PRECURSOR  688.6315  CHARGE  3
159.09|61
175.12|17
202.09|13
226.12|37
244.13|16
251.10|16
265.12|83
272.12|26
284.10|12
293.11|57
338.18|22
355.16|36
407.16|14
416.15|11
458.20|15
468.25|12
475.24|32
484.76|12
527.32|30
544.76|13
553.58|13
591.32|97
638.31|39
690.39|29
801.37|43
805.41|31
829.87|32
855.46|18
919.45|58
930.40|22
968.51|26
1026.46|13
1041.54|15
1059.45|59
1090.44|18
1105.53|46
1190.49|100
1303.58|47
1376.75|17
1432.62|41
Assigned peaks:
m/z 175.12: y1 +R
m/z 338.18: y2 +Y
m/z 475.24: y3 +H
m/z 638.31: y4 +Y
m/z 801.37: y5 +Y
m/z 1059.45: y7 +EE
m/z 1190.49: y8 +M
m/z 1303.58: y9 +I
m/z 1432.62: y10 +E
m/z 293.11: b2 +YE
m/z 407.16: b3 +N
m/z 265.12: a2
m/z 226.12: int PQ
m/z 355.16: int PQE
m/z 468.25: int PQEI
Rank 1: YENPQEIMEEYYHYR, very high
Mods: none
Chemical formula: C93H126N22O30S
Error: -0.2 ppm
Bond coverage: 11 of 14
Taxon: Sordaria macrospora
Precursor neutral mass: 2062.873 Da
Order not shown by the fragments: Y1-E2, P4-Q5
Probable co-eluting peptide: DGVWNDVPM[Oxidation]VTK (2+), giving b3 272.12, b4 458.20, y5 591.32, y6 690.39, y7 805.41, y8 919.45, y9 1105.53

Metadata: Organism: Sordaria macrospora. Conditions of this sample: strain: R19027 (wild type); genotype: wild type; genome: PRJNA391581; material: mycelium; time: 7 days; medium: BMM liquid medium; method: trypsin digestion, pH 8. The protease here was trypsin.